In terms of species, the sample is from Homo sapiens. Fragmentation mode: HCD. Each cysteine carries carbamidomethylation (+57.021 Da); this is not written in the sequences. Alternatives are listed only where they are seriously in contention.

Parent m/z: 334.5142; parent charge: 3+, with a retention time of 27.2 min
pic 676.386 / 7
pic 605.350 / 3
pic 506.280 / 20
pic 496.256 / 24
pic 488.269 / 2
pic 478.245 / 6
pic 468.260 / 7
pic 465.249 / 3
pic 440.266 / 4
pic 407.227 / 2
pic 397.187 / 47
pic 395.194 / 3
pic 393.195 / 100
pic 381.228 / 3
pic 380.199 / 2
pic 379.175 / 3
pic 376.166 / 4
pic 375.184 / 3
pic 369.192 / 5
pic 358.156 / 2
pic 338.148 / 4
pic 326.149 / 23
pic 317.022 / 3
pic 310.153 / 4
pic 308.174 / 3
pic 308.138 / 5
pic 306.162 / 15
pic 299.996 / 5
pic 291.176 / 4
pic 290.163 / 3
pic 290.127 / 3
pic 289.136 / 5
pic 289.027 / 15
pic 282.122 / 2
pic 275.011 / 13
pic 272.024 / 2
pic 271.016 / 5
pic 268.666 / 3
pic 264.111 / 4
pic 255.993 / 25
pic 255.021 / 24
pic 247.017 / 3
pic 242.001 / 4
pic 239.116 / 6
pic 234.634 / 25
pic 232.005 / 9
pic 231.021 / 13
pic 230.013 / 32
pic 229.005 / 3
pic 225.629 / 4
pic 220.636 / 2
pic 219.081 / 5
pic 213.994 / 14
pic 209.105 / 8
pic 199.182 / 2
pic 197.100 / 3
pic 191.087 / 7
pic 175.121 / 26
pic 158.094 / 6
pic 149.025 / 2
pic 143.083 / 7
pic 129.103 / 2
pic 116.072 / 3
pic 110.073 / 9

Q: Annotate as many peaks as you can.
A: 393.195 y3, 397.187 b4, 175.121 y1, 496.256 b5, 326.149 b3, 506.280 y4, 306.162 y2, 110.073 imm. H, 209.105 internal HA, 191.087 internal SM-CO, 676.386 y6, 468.260 a5, 158.094 y1-NH3, 478.245 b5-H2O, 239.116 internal TH, 308.138 b3-H2O, 369.192 a4, 219.081 internal SM, 289.136 y2-NH3, 310.153 internal THA, 376.166 y3-NH3, 308.174 internal HAV, 605.350 y5, 375.184 y3-H2O, 379.175 b4-H2O, 197.100 y3^2, 488.269 y4-H2O, 407.227 y7^2

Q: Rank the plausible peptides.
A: STHAVISMR
Reliability: 99%

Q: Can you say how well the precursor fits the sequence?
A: theoretical_mz=334.5114; error=+8.3 ppm.

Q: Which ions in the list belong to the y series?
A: y1, y2, y3, y4, y5, y6 and y7.

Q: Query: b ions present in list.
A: b3, b4 and b5.

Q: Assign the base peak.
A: The peak at m/z 393.195 belongs to y3, i.e. the last 3 residues (SMR), charge 1+.